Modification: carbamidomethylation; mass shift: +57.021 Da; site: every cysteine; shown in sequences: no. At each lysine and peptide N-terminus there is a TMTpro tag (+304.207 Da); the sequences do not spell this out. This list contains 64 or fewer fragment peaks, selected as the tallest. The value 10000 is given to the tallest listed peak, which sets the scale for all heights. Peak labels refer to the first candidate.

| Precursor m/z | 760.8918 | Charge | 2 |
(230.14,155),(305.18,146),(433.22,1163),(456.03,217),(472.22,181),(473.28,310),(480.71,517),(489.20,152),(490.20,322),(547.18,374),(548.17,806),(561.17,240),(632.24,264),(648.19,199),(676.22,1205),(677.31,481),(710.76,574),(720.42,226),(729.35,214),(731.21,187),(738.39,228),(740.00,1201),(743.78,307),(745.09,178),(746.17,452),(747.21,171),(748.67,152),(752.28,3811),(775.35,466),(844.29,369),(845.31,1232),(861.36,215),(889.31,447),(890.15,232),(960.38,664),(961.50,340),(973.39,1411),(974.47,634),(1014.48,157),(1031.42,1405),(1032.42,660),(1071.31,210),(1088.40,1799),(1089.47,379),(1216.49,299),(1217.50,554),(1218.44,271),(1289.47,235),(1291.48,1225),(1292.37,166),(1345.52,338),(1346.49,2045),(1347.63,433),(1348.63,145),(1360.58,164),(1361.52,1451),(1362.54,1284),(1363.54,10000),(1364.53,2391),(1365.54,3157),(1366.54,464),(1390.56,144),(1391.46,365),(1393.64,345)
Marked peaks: 490.20 y3; 561.17 y4; 632.24 y5; 746.17 y6; 845.31 y7; 1088.40 y9; 433.22 b1; 547.18 b2; 676.22 b3; 775.35 b4; 889.31 b5; 960.38 b6; 1031.42 b7; 1217.50 b8; 1346.49 b9; 1071.31 y9-17; 861.36 a5; 677.31 b3 M+1; 747.21 y6 M+1; 890.15 b5 M+1; 961.50 b6 M+1; 1032.42 b7 M+1; 1089.47 y9 M+1; 1218.44 b8 M+1; 1347.63 b9 M+1
Match: QNEVNAAWER [near certain]
Molecular formula: C59[13C]7H102N18[15N]2O21 | Precursor error: -0.9 ppm | Share of listed intensity explained: 32% | Backbone bonds with an ion: 9 of 9 | Organism: Homo sapiens

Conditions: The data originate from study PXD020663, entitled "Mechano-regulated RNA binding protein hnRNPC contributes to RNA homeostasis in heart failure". Source organism: Homo sapiens. The study asks how extracellular matrix remodelling in heart failure changes the RNA-binding protein hnRNPC, its localisation to the sarcomeric Z-disk, and alternative splicing. The proteomics part uses hnRNPC immunoprecipitation and TMT-labelled quantitative proteomics. The digest was prepared with trypsin. Instrument: Orbitrap Fusion Lumos, CID. Fragments were measured at unit resolution, so match them within 0.5 m/z.